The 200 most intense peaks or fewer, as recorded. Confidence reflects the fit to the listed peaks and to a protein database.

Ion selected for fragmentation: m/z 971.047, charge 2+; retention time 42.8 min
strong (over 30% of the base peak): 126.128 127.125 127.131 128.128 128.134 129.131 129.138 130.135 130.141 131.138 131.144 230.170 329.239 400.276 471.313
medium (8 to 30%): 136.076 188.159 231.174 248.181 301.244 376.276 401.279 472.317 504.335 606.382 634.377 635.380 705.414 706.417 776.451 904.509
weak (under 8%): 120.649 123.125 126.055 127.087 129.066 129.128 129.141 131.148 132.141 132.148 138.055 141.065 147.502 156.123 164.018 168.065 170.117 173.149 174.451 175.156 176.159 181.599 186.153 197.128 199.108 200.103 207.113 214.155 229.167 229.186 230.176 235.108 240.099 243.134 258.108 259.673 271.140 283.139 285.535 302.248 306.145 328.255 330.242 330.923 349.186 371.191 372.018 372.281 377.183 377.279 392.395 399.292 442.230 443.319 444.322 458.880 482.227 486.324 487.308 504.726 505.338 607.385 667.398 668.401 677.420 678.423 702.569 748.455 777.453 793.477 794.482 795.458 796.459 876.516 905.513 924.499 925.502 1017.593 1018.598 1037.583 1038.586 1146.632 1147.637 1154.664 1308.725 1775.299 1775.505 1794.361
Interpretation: [TMT6plex]-VAAYAAQLEQYQK[TMT6plex], 0.99
PTMs: a TMT 6/10/11-plex tag on the N-terminus and a TMT 6/10/11-plex tag on K13 | Molecular formula: C83[13C]8H143N19[15N]2O25 | Calculated mass: 1940.0773 Da | Matched intensity: 89% | Bonds covered: 12 of 12 | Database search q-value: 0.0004 | Protein: Beta-soluble NSF attachment protein (Napb, P85969) | Protein's organism: Rattus norvegicus | Measured neutral mass: 1940.079 Da
Peak assignments:
reporter: 126.128
reporter: 127.125
reporter: 127.131
reporter: 128.128
reporter: 128.134
reporter: 129.128
reporter: 129.131
reporter: 129.138
reporter: 129.141
reporter: 130.135
reporter: 130.141
reporter: 131.138
reporter: 131.144
reporter: 131.148
reporter isotope: 132.141
reporter isotope: 132.148
imm(Y): 136.076
internal AQ: 200.103
internal AY-CO: 207.113
intact tag: 230.170
intact tag isotope: 231.174
internal AY: 235.108
internal EQ-H2O: 240.099
internal LE: 243.134
internal EQ: 258.108
internal AAQ: 271.140
a1: 301.244
a1 isotope: 302.248
internal AAY: 306.145
b1: 329.239
b1 isotope: 330.242
internal QLE: 371.191
a2: 372.281
y1: 376.276
internal AAYA: 377.183
y1 isotope: 377.279
b2: 400.276
b2 isotope: 401.279
internal AQLE: 442.230
a3: 443.319
a3 isotope: 444.322
b3: 471.313
b3 isotope: 472.317
y2-H2O: 486.324
y2-NH3: 487.308
y2: 504.335
y2 isotope: 505.338
a4: 606.382
a4 isotope: 607.385
b4: 634.377
b4 isotope: 635.380
y3: 667.398
y3 isotope: 668.401
a5: 677.420
a5 isotope: 678.423
b5: 705.414
b5 isotope: 706.417
a6: 748.455
b6: 776.451
b6 isotope: 777.453
y4: 795.458
y4 isotope: 796.459
a7: 876.516
b7: 904.509
b7 isotope: 905.513
y5: 924.499
b8: 1017.593
y6: 1037.583
b9: 1146.632
y7-H2O: 1147.637

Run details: Sampled organism(s): Rattus norvegicus. Sample conditions: material: whole brain. The proteins had been digested by trypsin. MS instrument: Orbitrap Fusion | fragmentation: HCD.